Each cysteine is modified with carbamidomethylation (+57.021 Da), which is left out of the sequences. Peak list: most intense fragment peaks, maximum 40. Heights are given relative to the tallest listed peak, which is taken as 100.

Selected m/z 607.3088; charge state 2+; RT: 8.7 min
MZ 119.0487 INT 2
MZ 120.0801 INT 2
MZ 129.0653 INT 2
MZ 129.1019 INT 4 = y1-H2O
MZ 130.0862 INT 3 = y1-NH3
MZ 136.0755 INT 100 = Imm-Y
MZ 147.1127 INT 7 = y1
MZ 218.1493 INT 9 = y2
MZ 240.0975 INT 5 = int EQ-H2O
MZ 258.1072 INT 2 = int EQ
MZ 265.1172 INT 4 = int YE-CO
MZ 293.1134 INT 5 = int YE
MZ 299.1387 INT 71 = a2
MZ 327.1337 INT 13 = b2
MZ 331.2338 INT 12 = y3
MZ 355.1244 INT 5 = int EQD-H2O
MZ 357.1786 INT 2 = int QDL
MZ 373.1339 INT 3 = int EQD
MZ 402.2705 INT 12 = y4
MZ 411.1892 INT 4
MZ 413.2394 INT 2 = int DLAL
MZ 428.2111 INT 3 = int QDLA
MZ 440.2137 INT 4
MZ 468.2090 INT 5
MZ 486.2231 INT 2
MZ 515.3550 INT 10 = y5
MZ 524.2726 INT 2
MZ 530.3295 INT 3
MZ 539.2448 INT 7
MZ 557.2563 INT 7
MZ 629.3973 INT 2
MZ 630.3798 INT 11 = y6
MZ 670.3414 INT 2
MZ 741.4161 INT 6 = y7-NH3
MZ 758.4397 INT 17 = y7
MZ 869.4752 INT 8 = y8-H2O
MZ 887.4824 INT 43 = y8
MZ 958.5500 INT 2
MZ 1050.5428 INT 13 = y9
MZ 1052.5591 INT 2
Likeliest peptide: YYEQDLALAK
Reliability: 99%
Runners-up: none close
Calculated monoisotopic mass: 1212.6027 Da | Matched intensity: 88% | Bond coverage: 9 of 9 | Order not shown by the fragments: none

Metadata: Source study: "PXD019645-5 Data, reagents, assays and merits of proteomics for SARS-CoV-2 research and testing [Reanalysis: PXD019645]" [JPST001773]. The protease used was trypsin. Acquisition was done on Orbitrap Fusion Lumos.